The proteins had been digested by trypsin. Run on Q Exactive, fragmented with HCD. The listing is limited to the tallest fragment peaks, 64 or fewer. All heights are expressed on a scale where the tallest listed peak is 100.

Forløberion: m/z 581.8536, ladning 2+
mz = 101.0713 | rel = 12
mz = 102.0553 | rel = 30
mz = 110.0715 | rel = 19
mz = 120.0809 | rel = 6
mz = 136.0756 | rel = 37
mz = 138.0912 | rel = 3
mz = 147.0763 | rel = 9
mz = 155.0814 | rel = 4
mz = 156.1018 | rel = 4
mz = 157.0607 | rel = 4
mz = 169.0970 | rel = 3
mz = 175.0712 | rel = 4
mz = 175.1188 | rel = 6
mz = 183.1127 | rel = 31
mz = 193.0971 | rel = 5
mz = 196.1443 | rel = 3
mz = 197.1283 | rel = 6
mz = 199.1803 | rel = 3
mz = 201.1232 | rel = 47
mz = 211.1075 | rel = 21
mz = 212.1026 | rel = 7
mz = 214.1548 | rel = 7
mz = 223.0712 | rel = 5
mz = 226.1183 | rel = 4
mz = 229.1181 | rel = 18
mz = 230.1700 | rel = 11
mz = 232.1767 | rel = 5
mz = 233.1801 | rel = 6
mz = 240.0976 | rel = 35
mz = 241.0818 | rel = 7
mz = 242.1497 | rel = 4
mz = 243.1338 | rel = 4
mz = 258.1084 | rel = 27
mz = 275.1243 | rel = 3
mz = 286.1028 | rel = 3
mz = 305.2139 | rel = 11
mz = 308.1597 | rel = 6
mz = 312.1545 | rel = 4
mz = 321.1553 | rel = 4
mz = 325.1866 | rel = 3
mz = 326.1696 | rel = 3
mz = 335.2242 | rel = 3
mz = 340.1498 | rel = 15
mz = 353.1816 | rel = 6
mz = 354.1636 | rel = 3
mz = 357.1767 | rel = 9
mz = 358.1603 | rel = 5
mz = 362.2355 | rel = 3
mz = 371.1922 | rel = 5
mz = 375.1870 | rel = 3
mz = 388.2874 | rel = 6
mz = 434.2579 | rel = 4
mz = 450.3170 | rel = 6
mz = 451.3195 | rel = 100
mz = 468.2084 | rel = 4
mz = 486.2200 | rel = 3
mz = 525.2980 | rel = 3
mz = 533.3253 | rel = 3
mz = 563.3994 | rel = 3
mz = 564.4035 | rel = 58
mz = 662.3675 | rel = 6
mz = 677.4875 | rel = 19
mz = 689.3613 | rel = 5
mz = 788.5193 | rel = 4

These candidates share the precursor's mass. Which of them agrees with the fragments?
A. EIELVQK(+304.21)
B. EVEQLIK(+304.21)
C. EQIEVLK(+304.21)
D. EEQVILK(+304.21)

Choose B, EVEQLIK(+304.21).

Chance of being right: 95%
Ions assigned: [(101.07, "immonium Q"), (102.06, "a1"), (201.12, "a2"), (211.11, "b2-H2O"), (214.15, "int. QL-CO"), (229.12, "b2"), (240.10, "int. EQ-H2O"), (242.15, "int. QL"), (258.11, "int. EQ"), (305.21, "whole tag"), (340.15, "b3-H2O"), (353.18, "int. EQL-H2O"), (357.18, "int. VEQ"), (358.16, "b3"), (371.19, "int. EQL"), (451.32, "y1"), (468.21, "b4-H2O"), (486.22, "b4"), (564.40, "y2"), (677.49, "y3"), (788.52, "y4-NH3")]